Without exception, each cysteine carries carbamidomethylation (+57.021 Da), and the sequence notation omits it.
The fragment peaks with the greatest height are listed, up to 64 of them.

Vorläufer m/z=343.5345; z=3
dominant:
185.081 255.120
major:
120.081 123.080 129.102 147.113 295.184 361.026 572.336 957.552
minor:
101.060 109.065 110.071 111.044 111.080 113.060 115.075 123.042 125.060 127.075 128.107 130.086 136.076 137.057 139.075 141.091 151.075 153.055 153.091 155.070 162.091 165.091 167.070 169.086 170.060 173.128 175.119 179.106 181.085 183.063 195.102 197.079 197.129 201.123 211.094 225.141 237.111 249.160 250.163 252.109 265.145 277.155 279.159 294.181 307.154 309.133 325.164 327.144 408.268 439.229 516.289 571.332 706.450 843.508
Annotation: Imm-H 110.071; Imm-F 120.081; y1-H2O 129.102; y1-NH3 130.086; y1 147.113; y6 706.450; y7 843.508; y9 957.552
Sequences that fit:
  AGGHFVISIK (confidence 0.90)
Modifications: none | Intensity explained: 17% | Cleavages seen: 4 of 9 | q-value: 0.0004 | Measured neutral mass: 1027.582 Da | Residues the ladder does not order: F5-I9

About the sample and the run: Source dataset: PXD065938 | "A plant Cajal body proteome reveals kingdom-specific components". The sample derives from Nicotiana benthamiana. Formaldehyde-fixed leaves; FANS then FAPS of CoilinA-GFP particles, ultracentrifugation; or TurboID biotin labelling with streptavidin enrichment. SDS-PAGE in-gel digestion, C18 StageTips; nanoLC-MS/MS on Exploris 480 (top20 HCD) or Q Exactive HF (top7). Conditions of this sample: material: leaf nuclear fractions and isolated Cajal bodies; extract: fluorescence-activated sorted nuclei and particles, crosslink reversed; method: label-free, Orbitrap Exploris 480, top20 HCD; pooled peak list. Digestion enzyme: trypsin. Processing: isotope clusters collapsed and converted to charge 1; other peaks left as measured.